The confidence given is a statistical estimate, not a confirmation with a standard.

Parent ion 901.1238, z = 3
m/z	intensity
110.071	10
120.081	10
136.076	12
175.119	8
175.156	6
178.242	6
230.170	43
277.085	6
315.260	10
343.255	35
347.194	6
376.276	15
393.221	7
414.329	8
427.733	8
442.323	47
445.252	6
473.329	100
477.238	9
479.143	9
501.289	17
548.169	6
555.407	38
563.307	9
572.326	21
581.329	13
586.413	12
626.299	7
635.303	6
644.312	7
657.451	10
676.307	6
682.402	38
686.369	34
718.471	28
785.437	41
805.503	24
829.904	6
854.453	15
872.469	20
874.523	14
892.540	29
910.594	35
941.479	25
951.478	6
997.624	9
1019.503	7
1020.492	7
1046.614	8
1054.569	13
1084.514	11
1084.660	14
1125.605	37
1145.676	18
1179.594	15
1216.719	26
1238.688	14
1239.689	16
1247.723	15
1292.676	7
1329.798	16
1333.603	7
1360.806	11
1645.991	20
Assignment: [+229.1629]-DGVANVSM[+15.9949]EDSLIALSGDHSIIGR (secure)
Mods: a TMT 6/10/11-plex tag on the N-terminus and oxidation on M8
Chemical formula: C110[13C]4H190N31[15N]O41S
Precursor mass error: -3.5 ppm
Cleavages seen: 13 of 23
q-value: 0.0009
Measured neutral mass: 2700.350 Da
Fragment ions: 110.07 imm(H); 175.12 y1+; 230.17 tag ion; 427.73 y8++; 479.14 internal SM[+15.9949]ED; 501.29 b3+; 563.31 y11++; 572.33 b4+; 682.40 y6+; 686.37 b5+; 785.44 b6+; 854.45 y8+; 872.47 b7+; 941.48 y9+; 1019.50 b8+; 1054.57 y10+; 1125.61 y11+; 1238.69 y12+; 1239.69 y12+ M+1

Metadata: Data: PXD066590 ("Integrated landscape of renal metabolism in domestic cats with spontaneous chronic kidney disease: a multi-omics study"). The sample material stems from Felis catus. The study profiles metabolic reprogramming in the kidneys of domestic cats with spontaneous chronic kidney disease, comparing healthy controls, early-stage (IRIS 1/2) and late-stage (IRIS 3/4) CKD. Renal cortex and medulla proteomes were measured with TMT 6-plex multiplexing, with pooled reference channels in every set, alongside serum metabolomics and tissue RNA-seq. Conditions of this sample: material: kidney medulla. The digestion used trypsin. The mass spectrometer used for acquisition was Orbitrap Fusion Lumos.